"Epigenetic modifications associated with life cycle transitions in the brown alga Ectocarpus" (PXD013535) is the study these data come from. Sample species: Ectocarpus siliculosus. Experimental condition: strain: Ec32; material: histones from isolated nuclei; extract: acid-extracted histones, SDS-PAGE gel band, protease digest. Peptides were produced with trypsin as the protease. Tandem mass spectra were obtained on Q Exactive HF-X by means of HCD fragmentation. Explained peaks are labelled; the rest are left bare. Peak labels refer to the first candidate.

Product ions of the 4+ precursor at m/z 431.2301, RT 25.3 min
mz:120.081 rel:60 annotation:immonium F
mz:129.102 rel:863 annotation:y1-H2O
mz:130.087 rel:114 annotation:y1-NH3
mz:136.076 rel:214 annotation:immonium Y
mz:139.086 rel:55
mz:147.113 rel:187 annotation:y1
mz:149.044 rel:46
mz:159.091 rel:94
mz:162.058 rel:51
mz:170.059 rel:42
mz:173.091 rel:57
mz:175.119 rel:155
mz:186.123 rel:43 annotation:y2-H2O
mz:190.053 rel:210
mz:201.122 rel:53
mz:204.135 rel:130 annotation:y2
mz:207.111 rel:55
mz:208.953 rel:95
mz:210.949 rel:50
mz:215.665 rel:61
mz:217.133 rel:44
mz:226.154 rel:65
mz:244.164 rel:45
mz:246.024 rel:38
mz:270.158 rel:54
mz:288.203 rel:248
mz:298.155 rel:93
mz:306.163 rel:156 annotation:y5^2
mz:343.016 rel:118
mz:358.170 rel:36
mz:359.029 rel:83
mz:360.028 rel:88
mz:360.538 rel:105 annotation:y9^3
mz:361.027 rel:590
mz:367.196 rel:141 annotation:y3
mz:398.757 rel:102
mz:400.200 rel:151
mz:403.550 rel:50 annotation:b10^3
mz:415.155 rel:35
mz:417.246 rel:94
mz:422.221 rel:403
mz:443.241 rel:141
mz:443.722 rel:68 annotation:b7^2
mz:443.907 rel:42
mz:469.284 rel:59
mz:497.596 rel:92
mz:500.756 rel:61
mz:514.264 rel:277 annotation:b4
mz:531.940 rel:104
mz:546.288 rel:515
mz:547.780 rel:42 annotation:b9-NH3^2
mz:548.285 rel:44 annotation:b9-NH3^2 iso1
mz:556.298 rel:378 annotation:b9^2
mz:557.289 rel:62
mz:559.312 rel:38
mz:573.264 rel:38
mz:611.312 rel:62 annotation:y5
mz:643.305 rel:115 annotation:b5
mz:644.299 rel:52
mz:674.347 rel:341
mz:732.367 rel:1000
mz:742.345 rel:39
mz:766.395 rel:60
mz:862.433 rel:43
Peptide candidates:
- LREDESRPKPFYGK | 99%
PTMs: none; Formula: C77H120N22O23; Calculated mass: 1720.8897 Da; Precursor error: +0.9 ppm; Order not shown by the fragments: L1-D4, S6-R7, P8-K9